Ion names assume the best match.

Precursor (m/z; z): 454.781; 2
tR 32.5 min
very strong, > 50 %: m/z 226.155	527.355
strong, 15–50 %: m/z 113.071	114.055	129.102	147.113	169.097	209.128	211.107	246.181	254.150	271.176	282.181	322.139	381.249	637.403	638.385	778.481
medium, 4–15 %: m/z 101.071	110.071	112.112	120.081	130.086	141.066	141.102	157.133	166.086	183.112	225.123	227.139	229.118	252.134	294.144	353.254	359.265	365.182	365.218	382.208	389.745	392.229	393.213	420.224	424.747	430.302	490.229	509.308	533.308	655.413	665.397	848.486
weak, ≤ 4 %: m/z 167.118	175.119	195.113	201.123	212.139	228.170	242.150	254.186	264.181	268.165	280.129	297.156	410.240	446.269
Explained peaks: 147.113 y1+ +K | 246.181 y2+ +V | 359.265 y3+ +I | 430.302 y4+ +A | 527.355 y5+ +P | 264.181 y5++ | 655.413 y6+ +Q | 141.066 b1+ +[+26.0157]-N | 254.150 b2+ +L | 382.208 b3+ +Q | 129.102 y1-H2O+ | 130.086 y1-NH3+ | 228.170 y2-H2O+ | 638.385 y6-NH3+ | 365.182 b3-NH3+ | 113.071 a1+ | 226.155 a2+ | 446.269 prec-NH3++ | 141.102 internal PA-CO | 169.097 internal PA | 242.150 internal LQ | 282.181 internal PAI | 297.156 internal QPA | 381.249 internal PAIV | 410.240 internal LQPA | 101.071 immonium Q
Hits: {"[+26.0157]-NLQPAIVK": 0.80}

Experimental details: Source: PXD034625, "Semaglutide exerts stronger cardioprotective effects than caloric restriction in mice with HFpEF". The sample is from Mus musculus. Conditions of this sample: material: blood plasma. Protein digestion was performed with trypsin. Fragmented using HCD.